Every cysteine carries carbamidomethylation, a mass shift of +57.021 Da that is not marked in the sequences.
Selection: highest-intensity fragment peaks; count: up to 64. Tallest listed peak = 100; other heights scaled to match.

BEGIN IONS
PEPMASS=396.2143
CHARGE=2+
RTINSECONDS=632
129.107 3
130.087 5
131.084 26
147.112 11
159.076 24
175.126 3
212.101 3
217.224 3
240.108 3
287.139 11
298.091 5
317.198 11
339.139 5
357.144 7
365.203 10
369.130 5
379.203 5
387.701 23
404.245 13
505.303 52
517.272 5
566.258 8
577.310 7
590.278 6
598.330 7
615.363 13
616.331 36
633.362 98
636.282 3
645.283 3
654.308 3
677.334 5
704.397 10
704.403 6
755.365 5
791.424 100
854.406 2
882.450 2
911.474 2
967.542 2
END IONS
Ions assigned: y(1)+ (147.11), y(4)+ (404.25), y(5)+ (505.30), y(6)+ (633.36), y(7)+ (704.40), b(2)+ (159.08), b(3)+ (287.14), y(1)-NH3+ (130.09), y(6)-NH3+ (616.33), a(2)+ (131.08), parent-NH3++ (387.70), parent+ (791.42)
Rank 1: SAQTSGLK
ID confidence: 0.98
Formula: C32H58N10O13
Explained intensity: 74%
Bonds covered: 5 of 7
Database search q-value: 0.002
Precursor neutral mass: 790.414 Da

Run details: Enzyme used for proteolysis: trypsin.